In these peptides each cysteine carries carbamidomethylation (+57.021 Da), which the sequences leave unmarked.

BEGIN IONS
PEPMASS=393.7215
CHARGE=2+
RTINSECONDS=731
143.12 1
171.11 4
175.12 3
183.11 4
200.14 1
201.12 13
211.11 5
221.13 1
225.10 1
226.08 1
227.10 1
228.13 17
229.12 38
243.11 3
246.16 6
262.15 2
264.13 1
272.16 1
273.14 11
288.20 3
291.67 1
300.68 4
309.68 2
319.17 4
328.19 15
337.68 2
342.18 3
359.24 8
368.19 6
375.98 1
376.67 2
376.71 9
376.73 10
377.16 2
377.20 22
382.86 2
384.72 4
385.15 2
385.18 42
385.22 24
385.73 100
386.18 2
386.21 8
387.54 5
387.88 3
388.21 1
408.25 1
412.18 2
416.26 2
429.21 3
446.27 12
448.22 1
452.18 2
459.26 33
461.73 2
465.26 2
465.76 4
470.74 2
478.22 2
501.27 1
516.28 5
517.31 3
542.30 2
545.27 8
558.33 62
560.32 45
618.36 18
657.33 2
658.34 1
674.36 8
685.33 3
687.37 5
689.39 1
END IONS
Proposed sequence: VEVPQSK (confidence 0.65)
Precursor neutral mass: 785.428 Da
Fragment assignments:
m/z 201.12: a2
m/z 211.11: b2-H2O
m/z 221.13: y4-H2O^2
m/z 229.12: b2
m/z 328.19: b3
m/z 384.72: prec-H2O^2
m/z 459.26: y4
m/z 558.33: y5
m/z 687.37: y6

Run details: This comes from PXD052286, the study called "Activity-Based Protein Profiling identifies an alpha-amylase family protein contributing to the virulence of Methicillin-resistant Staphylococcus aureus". The sample was obtained from Staphylococcus aureus. Experimental condition: strain: USA300 JE2; material: cells; medium: tryptic soy agar with 100 mM MgCl2; time: 24 h growth; extract: streptavidin enrichment of probe-labelled proteins. Protease: trypsin. Spectra from LTQ Orbitrap, fragmentation method CID.